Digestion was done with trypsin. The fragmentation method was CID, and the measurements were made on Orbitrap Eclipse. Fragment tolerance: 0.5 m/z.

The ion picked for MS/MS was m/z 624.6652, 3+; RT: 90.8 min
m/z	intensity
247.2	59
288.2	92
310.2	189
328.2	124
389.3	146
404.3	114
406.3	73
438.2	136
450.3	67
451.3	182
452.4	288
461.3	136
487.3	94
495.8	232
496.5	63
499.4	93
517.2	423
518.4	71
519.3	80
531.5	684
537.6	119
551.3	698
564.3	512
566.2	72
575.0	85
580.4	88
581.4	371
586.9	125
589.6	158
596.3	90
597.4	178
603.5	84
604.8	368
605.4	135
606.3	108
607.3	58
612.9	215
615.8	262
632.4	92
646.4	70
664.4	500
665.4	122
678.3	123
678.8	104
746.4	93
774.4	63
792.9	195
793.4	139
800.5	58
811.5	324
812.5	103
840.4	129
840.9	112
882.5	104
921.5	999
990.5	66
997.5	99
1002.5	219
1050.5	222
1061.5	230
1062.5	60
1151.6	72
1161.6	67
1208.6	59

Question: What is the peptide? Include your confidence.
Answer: [+304.2071]-VLDNEDAFFQTLR (0.99)

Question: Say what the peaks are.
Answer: y2 (288.2) | y3 (389.3) | y4 (517.2) | y5 (664.4) | y6 (811.5) | y6++ (406.3) | y7 (882.5) | y8 (997.5) | b1 (404.3) | b3 (632.4) | b4 (746.4) | b6 (990.5) | b6++ (495.8) | b7 (1061.5) | b7++ (531.5) | b8 (1208.6) | b8++ (604.8) | b11++ (792.9) | y5-H2O (646.4) | b12-H2O++ (840.4) | y11++ or b9++ (678.3) | y4 isotope (518.4) | y5 isotope (665.4) | y6 isotope (812.5) | b7 isotope (1062.5)

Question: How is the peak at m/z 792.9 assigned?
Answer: m/z 792.9 corresponds to b11++, i.e. the first 11 residues (VLDNEDAFFQT), charge 2+.

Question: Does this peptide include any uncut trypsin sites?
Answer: No site was missed.

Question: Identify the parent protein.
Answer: Omega-amino acid--pyruvate aminotransferase (KY5_5809c, A0A291QH32), residues 350 to 362.